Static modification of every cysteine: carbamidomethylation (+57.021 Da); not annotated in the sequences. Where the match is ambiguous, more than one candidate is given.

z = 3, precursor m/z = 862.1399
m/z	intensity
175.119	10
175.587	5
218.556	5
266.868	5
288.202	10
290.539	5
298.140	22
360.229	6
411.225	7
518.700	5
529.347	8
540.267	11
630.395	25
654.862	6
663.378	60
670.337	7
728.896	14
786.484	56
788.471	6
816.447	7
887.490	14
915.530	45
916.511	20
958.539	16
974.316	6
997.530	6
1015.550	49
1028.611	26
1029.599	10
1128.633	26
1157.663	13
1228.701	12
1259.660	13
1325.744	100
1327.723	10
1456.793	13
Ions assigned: 175.12 y1, 288.20 y2, 529.35 y4, 630.40 y5, 786.48 y7, 915.53 y8, 1028.61 y9, 1157.66 y10, 1228.70 y11, 1325.74 y12, 663.38 y12 2+, 1456.79 y13, 728.90 y13 2+, 360.23 b3, 816.45 b7, 887.49 b8, 1015.55 b10, 1128.63 b11, 654.86 y12-NH3 2+, 997.53 b10-H2O, 298.14 internal PAE, 411.23 internal PAEL, 540.27 internal PAELE
Top hit: VLFVDELAAGLMPAELEGVTQLLR [secure]
Molecular formula: C117H194N28O35S
Calculated monoisotopic mass: 2583.3982 Da
Precursor mass error: -0.1 ppm
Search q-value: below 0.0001
Taxon: Ferrimicrobium acidiphilum
Measured neutral mass: 2583.398 Da
Order taken from the database: V1-F3, V4-L7, A9-G10, G18-V19, Q21-L22

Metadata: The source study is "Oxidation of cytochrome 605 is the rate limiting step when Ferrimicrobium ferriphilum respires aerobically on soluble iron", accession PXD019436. The sample is from Ferrimicrobium acidiphilum DSM 19497. Sample details: strain: DSM 19497; material: cells. Protein digestion was performed with trypsin. Data were collected with HCD fragmentation on Orbitrap Fusion.